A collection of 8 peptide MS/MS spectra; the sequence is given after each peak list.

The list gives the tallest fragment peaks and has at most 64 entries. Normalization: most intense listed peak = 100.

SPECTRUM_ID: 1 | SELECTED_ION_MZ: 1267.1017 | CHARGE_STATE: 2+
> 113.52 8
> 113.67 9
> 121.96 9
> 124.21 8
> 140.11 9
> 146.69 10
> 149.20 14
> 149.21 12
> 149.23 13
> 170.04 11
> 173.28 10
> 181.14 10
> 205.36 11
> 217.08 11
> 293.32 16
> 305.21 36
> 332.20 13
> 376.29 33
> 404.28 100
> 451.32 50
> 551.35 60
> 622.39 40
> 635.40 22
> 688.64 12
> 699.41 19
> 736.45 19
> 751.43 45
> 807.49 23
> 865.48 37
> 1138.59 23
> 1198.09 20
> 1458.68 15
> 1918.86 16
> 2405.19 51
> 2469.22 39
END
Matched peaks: y1 +K[+304.2071] at 451.32; y3 +M[+15.9949]T at 699.41; b1 +[+304.2071]-V at 404.28; b2 +F at 551.35; b3 +A at 622.39; b4 +E at 751.43; b5 +N at 865.48; y3-CH4SO at 635.40; y4-CH4SO at 736.45; y5-CH4SO at 807.49; y8-CH4SO at 1138.59; y15-CH4SO at 1918.86; a1 at 376.29; tag ion at 305.21
ID: [+304.2071]-VFAENM[+15.9949]C[+45.9877]GLSEDATM[+15.9949]TK[+304.2071]
Confidence: 90%
Close rivals: none
Protein match: Myosin-binding protein C, slow-type (Mybpc1, A0A571BEN1)
Neutral mass: 2532.189 Da

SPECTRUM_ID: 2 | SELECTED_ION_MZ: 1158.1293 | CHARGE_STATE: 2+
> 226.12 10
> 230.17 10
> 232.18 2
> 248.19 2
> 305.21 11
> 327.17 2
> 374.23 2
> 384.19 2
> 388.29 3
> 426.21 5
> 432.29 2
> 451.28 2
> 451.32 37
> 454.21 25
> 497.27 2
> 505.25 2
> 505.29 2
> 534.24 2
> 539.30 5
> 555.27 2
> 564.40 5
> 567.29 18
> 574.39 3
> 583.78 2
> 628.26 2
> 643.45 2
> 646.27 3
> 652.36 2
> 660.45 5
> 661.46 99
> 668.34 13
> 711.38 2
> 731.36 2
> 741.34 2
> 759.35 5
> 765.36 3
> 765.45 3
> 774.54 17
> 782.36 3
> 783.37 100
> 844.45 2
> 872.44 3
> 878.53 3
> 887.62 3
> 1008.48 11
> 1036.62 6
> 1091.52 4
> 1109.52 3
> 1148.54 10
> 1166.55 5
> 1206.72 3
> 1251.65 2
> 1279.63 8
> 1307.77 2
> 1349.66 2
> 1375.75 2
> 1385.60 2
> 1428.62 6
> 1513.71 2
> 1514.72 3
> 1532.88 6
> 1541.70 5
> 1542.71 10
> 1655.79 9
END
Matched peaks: y1 +K[+304.2071] at 451.32; y2 +L at 564.40; y3 +P at 661.46; y4 +L at 774.54; y5 +L at 887.62; y6 +C[+45.9877] at 1036.62; y8 +GL at 1206.72; y9 +T at 1307.77; y11 +PQ at 1532.88; b1 +[+304.2071]-C[+45.9877] at 454.21; b2 +I at 567.29; b3 +T at 668.34; b4 +D at 783.37; b6 +PQ at 1008.48; b7 +T at 1109.52; b8 +G at 1166.55; b9 +L at 1279.63; b10 +C[+45.9877] at 1428.62; b11 +L at 1541.70; y3-H2O at 643.45; b4-H2O at 765.36; b7-H2O at 1091.52; b8-H2O at 1148.54; a1 at 426.21; a2 at 539.30; a11 at 1513.71; internal PQ at 226.12; internal PQT at 327.17; internal PQTG at 384.19; internal PQTGL at 497.27; internal PQTGLC[+45.9877] at 646.27; tag ion at 305.21
ID: [+304.2071]-C[+45.9877]ITDPQTGLC[+45.9877]LLPLK[+304.2071]
Confidence: 90%
Close rivals: none
Protein match: Plectin (Plec, Q9QXS1)
Neutral mass: 2314.244 Da

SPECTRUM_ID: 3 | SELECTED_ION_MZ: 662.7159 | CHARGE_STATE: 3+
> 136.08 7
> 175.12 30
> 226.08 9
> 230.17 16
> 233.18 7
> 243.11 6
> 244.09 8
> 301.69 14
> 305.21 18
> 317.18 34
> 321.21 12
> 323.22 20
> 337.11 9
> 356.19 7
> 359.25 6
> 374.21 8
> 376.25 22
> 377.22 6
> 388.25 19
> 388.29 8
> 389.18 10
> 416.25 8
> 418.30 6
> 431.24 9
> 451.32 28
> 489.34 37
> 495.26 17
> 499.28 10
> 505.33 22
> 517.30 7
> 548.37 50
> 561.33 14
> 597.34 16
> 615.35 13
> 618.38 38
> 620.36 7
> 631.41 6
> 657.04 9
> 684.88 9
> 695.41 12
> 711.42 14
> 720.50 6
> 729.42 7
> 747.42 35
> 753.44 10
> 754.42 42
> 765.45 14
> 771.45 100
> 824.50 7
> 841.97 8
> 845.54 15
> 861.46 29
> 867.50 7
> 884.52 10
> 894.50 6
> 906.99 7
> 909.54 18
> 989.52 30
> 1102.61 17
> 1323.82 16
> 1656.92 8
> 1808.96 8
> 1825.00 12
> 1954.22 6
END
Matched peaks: y1 +R at 175.12; y6 at 771.45; y7 +I at 884.52; y10 2+ +NQL at 620.36; y11 2+ +E at 684.88; b1 +(+304.21)-A at 376.25; b2 +L at 489.34; b3 +E at 618.38; b4 +E at 747.42; b5 +N at 861.46; b6 +Q at 989.52; b7 +L at 1102.61; y6-H2O at 753.44; y6-NH3 at 754.42; y6-H2O 2+ at 377.22; y7-NH3 at 867.50; parent-NH3 3+ at 657.04; internal EN-H2O at 226.08; internal NQ at 243.11; internal EN at 244.09; internal NQL at 356.19; internal PTELR at 597.34; tag ion at 305.21
ID: (+304.21)-ALEENQLIPTELRR
Confidence: 99%
Close rivals: none
Protein match: U3 small nucleolar ribonucleoprotein protein IMP4 (Imp4, Q8VHZ7)
Neutral mass: 1985.126 Da

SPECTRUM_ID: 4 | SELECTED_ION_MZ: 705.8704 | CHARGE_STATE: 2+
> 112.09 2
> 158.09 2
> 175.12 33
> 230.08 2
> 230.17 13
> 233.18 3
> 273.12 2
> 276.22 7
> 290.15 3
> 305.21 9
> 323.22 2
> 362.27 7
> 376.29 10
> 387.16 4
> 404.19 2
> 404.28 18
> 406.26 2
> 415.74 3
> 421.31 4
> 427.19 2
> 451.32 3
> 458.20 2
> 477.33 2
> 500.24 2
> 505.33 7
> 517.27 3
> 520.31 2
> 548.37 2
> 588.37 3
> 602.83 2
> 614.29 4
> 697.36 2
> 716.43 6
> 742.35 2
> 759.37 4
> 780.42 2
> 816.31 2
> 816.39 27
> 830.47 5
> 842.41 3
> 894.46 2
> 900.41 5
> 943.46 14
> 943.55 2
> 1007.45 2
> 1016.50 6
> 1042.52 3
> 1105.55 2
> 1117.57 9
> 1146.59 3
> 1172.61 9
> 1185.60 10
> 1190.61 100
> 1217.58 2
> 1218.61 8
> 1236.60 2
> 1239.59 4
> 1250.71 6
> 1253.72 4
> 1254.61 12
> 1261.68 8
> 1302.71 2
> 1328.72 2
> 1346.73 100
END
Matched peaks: y1 +R at 175.12; y2 +D at 290.15; y3 +N at 404.19; y4 +L at 517.27; y6 +QN at 759.37; y8 +TM(+15.99) at 1007.45; b1 +(+304.21)-V at 404.28; b2 +T at 505.33; b4 +M(+15.99)Q at 780.42; b5 +N at 894.46; y1-NH3 at 158.09; y2-NH3 at 273.12; y3-NH3 at 387.16; y4-NH3 at 500.24; y5-NH3 at 614.29; y6-NH3 at 742.35; y7-CH4SO at 842.41; y8-CH4SO at 943.46; b3-CH4SO at 588.37; b4-CH4SO at 716.43; b5-CH4SO at 830.47; b6-CH4SO at 943.55; b8-H2O at 1218.61; a1 at 376.29; a2 at 477.33; parent-NH3 2+ at 697.36; imm(R-NH3) at 112.09; tag ion at 305.21
ID: (+304.21)-VTM(+15.99)QNLNDR
Confidence: 99%
Close rivals: none
Neutral mass: 1409.726 Da

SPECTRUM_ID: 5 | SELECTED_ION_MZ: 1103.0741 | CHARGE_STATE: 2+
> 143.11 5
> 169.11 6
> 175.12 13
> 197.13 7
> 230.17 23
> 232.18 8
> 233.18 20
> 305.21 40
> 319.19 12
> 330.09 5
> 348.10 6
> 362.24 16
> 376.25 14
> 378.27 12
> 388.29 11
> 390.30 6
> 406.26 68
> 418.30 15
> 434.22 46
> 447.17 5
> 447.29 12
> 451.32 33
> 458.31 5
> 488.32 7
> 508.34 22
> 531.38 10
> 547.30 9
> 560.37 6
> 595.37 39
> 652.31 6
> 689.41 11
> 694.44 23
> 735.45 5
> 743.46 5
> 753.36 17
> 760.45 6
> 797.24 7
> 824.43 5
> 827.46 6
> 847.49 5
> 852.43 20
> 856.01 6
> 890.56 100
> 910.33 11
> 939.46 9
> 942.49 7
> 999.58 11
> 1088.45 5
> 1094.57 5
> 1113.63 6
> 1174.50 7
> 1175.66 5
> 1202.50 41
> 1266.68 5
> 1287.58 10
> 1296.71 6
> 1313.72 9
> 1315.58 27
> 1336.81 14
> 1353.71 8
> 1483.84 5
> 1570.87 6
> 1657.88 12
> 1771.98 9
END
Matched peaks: y1 +K[+304.2071] at 451.32; y2 +G at 508.34; y3 +S at 595.37; y4 +V at 694.44; y6 +PV at 890.56; y9 +C[+45.9877]NI at 1266.68; y10 +S at 1353.71; b1 +[+304.2071]-T at 406.26; b3 +PC[+45.9877] at 652.31; b4 +T at 753.36; b5 +V at 852.43; b6 +S at 939.46; b7 +C[+45.9877] at 1088.45; b8 +N at 1202.50; b9 +I at 1315.58; a1 at 378.27; a5 at 824.43; a8 at 1174.50; a9 at 1287.58; internal PV at 197.13; internal PC[+45.9877]T-H2O at 330.09; internal PC[+45.9877]T at 348.10; internal PC[+45.9877]TV at 447.17; tag ion at 305.21
ID: [+304.2071]-TPC[+45.9877]TVSC[+45.9877]NIPVVSGK[+304.2071]
Confidence: 90%
Close rivals: none
Protein match: Fibrinogen beta chain (Fgb, Q8K0E8)
Neutral mass: 2204.134 Da

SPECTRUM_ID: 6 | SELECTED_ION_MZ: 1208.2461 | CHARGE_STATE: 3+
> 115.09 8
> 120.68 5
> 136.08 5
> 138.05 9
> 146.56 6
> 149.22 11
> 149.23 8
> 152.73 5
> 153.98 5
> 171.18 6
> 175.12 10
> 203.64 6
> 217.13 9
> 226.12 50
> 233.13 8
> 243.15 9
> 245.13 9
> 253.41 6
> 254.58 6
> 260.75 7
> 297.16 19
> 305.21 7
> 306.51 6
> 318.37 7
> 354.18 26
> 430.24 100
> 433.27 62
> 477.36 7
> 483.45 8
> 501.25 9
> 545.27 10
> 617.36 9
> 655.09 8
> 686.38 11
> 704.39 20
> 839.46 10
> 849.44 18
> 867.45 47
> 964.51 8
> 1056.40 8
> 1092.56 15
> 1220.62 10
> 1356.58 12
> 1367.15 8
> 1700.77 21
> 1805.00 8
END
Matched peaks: y1 +R at 175.12; y4 +PAS at 430.24; y5 +D at 545.27; y11 at 1356.58; b1 +(+304.21)-Q at 433.27; b3 +PS at 617.36; b4 +S at 704.39; b5 +Y at 867.45; b6 +P at 964.51; b7 +Q at 1092.56; b8 +Q at 1220.62; b4-H2O at 686.38; b5-H2O at 849.44; a5 at 839.46; internal FP-CO at 217.13; internal PQ at 226.12; internal FP at 245.13; internal PQA at 297.16; internal PQQ at 354.18; internal PQQF at 501.25; imm(Y) at 136.08; tag ion at 305.21
ID: (+304.21)-QPSSYPQQFPYPQAPFVNQYENYDPASR
Confidence: 90%
Close rivals: none
Protein match: protein-lysine 6-oxidase (Loxl1, A0A0R4J0Q4)
Neutral mass: 3621.716 Da

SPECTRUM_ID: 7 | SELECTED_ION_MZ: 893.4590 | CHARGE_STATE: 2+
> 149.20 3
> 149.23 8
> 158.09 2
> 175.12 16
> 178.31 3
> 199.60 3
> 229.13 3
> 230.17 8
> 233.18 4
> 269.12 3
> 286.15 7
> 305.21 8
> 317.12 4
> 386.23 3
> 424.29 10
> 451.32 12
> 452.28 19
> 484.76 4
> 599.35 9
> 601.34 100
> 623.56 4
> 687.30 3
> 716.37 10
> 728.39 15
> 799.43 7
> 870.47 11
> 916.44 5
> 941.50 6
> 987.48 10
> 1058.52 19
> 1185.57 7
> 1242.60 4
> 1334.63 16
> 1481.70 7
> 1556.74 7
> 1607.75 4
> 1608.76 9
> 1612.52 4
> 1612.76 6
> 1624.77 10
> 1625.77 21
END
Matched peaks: y1 +R at 175.12; y6 at 601.34; y7 +D at 716.37; y9 +AE at 916.44; y10 +A at 987.48; y11 +A at 1058.52; y13 +FE at 1334.63; b1 +(+304.21)-F at 452.28; b2 +F at 599.35; b3 +E at 728.39; b4 +A at 799.43; b5 +A at 870.47; b6 +A at 941.50; b8 +ED at 1185.57; b9 +G at 1242.60; y1-NH3 at 158.09; y2-NH3 at 286.15; a1 at 424.29; tag ion at 305.21
ID: (+304.21)-FFEAAAEDGAGLQR
Confidence: 99%
Close rivals: none
Protein match: MISP family member 3 (Misp3, A0A087WQ89)
Neutral mass: 1784.903 Da

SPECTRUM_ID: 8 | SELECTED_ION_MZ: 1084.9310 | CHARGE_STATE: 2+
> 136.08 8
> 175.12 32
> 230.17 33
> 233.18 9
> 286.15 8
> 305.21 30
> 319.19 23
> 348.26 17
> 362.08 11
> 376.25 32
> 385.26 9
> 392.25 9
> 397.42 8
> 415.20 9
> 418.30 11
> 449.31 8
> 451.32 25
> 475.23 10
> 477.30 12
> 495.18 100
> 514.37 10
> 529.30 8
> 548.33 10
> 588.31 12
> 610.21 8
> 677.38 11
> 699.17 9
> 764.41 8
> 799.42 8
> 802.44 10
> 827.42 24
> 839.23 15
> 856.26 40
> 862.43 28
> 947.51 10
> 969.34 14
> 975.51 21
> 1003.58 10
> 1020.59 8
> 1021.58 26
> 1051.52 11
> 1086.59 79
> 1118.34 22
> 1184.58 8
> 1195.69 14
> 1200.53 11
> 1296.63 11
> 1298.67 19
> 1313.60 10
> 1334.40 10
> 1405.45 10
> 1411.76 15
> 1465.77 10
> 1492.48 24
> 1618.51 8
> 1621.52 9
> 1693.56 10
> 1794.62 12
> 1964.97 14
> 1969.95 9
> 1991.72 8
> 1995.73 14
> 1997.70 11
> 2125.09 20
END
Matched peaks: y1 +R at 175.12; y4 +C[+45.9877]NG at 495.18; y5 +D at 610.21; y7 +PC[+45.9877] at 856.26; y8 +L at 969.34; y9 +C[+45.9877] at 1118.34; y11 +SE at 1334.40; y12 +A at 1405.45; y13 +S at 1492.48; y14 +E at 1621.52; b1 +[+304.2071]-A at 376.25; b2 +T at 477.30; b3 +A at 548.33; b4 +E at 677.38; b5 +S at 764.41; b8 +ASE at 1051.52; b9 +C[+45.9877] at 1200.53; b10 +L at 1313.60; y7-NH3 at 839.23; a1 at 348.26; a2 at 449.31; internal PC[+45.9877]D at 362.08; tag ion at 305.21
ID: [+304.2071]-ATAESASEC[+45.9877]LPC[+45.9877]DC[+45.9877]NGR
Confidence: 90%
Close rivals: none
Protein match: Laminin subunit gamma-1 (Lamc1, F8VQJ3)
Neutral mass: 2167.847 Da

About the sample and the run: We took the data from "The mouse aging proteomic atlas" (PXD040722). The sample is from Mus musculus. The protease used was trypsin. Measurements were performed with Orbitrap Fusion Lumos as the instrument.